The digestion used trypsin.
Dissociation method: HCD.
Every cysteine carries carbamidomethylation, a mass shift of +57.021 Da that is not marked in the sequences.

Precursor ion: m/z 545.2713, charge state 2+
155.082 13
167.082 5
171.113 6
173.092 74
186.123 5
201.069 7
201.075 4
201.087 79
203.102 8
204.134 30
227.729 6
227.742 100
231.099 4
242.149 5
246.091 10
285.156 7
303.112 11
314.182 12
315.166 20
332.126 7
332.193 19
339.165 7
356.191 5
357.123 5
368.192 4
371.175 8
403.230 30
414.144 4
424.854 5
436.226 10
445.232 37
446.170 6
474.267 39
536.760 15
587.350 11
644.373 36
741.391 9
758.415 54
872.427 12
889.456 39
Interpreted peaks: [(201.087, "b2"), (173.092, "a2"), (758.415, "y8"), (474.267, "y5"), (889.456, "y9"), (445.232, "y9++"), (644.373, "y7"), (403.230, "y4"), (204.134, "y2"), (315.166, "y3-NH3"), (332.193, "y3"), (536.760, "parent-NH3++"), (872.427, "y9-NH3"), (314.182, "y3-H2O"), (587.350, "y6"), (303.112, "internal-MNG"), (246.091, "internal-MN"), (741.391, "y8-NH3"), (285.156, "internal-NGL"), (332.126, "b3"), (171.113, "internal-GL"), (446.170, "b4"), (186.123, "y2-H2O"), (242.149, "internal-GLA"), (356.191, "internal-NGLA")]
Proposed sequence: AEMNGLAAQGK
Certainty: 99%
Could also be: nothing close
Modified residues: none
Formula: C44H76N14O16S
Calculated monoisotopic mass: 1088.5284 Da
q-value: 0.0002
Residues the ladder does not order: A1-E2, G10-K11